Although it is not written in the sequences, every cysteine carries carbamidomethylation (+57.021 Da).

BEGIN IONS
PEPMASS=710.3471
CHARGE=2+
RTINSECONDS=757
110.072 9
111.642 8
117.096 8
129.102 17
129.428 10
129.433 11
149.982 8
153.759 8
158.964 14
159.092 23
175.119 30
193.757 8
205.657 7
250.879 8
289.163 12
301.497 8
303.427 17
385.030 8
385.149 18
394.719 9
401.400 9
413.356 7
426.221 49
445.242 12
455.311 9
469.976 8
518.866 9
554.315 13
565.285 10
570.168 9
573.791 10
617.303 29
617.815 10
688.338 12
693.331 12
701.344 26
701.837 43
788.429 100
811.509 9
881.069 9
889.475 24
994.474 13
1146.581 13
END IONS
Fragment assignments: 175.119 (y1), 289.163 (y2), 426.221 (y3), 554.315 (y4), 788.429 (y6), 394.719 (y6++), 889.475 (y7), 445.242 (y7++), 1146.581 (y9), 573.791 (y9++), 617.303 (y10++), 994.474 (b8), 565.285 (y9-NH3++), 385.149 (b3-H2O), 701.344 (p-H2O++), 701.837 (p-NH3++), 110.072 (Imm-H), 159.092 (Imm-W)
Candidates:
* WSEQTPHKHNR - 99%
Mods: none | Formula: C61H90N22O18 | Precursor error: -0.5 ppm | Share of listed intensity explained: 65% | Observed mass: 1418.680 Da | Residues the ladder does not order: E3-Q4, P6-H7

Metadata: Proteolysis: trypsin. Data were collected on Q Exactive HF-X.